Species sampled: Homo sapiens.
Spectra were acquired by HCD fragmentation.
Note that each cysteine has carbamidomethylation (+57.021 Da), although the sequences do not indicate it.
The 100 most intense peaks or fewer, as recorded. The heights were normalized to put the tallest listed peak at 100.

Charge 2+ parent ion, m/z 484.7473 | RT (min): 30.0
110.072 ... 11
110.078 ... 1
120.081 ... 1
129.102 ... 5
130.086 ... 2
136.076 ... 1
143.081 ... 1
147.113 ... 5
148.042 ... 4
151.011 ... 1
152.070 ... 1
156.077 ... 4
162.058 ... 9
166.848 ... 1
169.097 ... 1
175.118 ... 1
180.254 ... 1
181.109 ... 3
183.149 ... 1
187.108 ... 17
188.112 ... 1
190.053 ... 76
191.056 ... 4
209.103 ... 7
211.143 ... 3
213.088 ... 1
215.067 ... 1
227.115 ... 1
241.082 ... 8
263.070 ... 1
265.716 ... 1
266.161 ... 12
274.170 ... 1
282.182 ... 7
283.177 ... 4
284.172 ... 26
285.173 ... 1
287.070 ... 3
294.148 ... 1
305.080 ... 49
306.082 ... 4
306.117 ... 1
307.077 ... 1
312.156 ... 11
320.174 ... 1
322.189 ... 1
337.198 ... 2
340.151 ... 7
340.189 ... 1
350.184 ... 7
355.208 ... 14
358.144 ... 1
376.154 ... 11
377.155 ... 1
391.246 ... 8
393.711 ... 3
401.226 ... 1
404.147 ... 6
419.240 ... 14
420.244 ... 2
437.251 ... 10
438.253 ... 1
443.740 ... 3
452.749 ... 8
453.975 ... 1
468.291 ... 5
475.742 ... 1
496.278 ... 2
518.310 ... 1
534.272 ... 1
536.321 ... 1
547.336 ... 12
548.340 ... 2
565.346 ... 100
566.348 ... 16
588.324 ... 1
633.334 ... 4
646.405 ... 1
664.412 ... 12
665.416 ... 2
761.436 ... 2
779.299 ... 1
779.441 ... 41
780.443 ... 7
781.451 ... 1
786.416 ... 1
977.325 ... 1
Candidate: [Acetyl]-M[Oxidation]DVPLAHK (high, 99%)
PTMs: acetylation on the N-terminus and oxidation on M1 | Monoisotopic mass: 967.4797 Da | Precursor error: +0.4 ppm | Share of listed intensity explained: 83% | Bonds covered: 7 of 7 | Source protein: Putative aspartate aminotransferase, cytoplasmic 2 (GOT1L1, Q8NHS2) | Protein positions: 8-15 | Measured neutral mass: 967.480 Da
Annotated peaks: 565.346 -> y5, 190.053 -> b1, 305.080 -> b2, 779.441 -> y7, 284.172 -> y2, 566.348 -> y5 iso1, 355.208 -> y3, 419.240 -> int PLAH, 664.412 -> y6, 266.161 -> y2-H2O, 312.156 -> int DVP, 110.072 -> imm H, 376.154 -> a3, 162.058 -> a1, 241.082 -> b2-CH4SO, 452.749 -> precursor-CH4SO++, 209.103 -> int AH, 780.443 -> y7 iso1, 340.151 -> b3-CH4SO, 282.182 -> int PLA, 404.147 -> b3, 129.102 -> y1-H2O, 468.291 -> y4, 147.113 -> y1, 283.177 -> y5++, 306.082 -> b2 iso1, 191.056 -> b1 iso1, 211.143 -> int PL, 287.070 -> b2-H2O, 181.109 -> int AH-CO, 761.436 -> y7-H2O, 337.198 -> y3-H2O, 130.086 -> y1-NH3, 665.416 -> y6 iso1, 420.244 -> int PLAH iso1, 183.149 -> int PL-CO, 781.451 -> y7 iso2, 475.742 -> precursor-H2O++, 377.155 -> a3 iso1, 285.173 -> y2 iso1, 322.189 -> int LAH